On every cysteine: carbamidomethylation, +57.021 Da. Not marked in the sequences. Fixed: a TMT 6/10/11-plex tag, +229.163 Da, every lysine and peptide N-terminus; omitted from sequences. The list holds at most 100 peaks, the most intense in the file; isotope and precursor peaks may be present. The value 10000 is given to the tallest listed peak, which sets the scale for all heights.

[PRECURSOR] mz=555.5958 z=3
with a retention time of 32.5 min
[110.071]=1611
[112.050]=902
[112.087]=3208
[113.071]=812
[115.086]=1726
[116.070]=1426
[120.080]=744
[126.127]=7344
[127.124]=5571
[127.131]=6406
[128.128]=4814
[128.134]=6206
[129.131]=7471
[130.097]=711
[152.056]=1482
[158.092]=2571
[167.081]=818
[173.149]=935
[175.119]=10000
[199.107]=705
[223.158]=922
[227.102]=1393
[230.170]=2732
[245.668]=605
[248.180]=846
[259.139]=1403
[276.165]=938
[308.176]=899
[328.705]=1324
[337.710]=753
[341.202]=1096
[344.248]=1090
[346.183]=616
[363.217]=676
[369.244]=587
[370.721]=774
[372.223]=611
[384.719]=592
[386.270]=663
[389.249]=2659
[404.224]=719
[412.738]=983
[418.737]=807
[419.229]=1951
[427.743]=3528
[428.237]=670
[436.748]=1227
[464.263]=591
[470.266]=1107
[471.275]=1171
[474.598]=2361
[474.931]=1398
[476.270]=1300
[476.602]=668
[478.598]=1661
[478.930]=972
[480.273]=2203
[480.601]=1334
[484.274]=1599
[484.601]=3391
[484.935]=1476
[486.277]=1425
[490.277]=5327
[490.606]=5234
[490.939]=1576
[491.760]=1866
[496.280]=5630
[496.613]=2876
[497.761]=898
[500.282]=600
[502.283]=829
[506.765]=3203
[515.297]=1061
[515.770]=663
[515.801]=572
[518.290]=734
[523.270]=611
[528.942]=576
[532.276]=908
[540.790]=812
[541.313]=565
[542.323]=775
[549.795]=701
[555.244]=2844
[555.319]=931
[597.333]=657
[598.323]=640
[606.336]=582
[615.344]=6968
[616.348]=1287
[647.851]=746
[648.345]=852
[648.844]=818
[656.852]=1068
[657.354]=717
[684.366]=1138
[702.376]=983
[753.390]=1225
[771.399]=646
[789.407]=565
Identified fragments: 175.119 y(1) +R; 276.165 y(2) +T; 389.249 y(3) +L; 518.290 y(4) +E; 615.344 y(5) +P; 308.176 y(5) 2+; 386.270 b(1) +R; 158.092 y(1)-NH3; 259.139 y(2)-NH3; 372.223 y(3)-NH3; 500.282 y(4)-H2O; 597.333 y(5)-H2O; 598.323 y(5)-NH3; 684.366 y(6)-H3PO4; 771.399 y(7)-H3PO4; 542.323 b(3)-H3PO4; 112.087 imm. R-NH3; 230.170 cleaved tag; 126.127 reporter; 127.124 reporter; 127.131 reporter; 128.128 reporter; 128.134 reporter; 129.131 reporter; 616.348 y(5) M+1
Potential peptides:
  RS[Phospho]SRSS[Phospho]PELTR	40%
  RSS[Phospho]RSS[Phospho]PELTR	40%
  RSSRS[Phospho]S[Phospho]PELTR	15%
These differ only in where the modification sits.
From protein: Serine/arginine repetitive matrix protein 2 (SRRM2, Q9UQ35)
Residues: 1689-1699
Protein's organism: Homo sapiens
Precursor neutral mass: 1663.766 Da

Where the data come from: The sample was obtained from Homo sapiens. The sample: material: biliary tract cancer cells; strain: KKU-100; time: 15 min; extract: Fe(III)-IMAC phosphopeptide enrichment. Digestion enzyme: trypsin. Acquisition instrument: Q Exactive.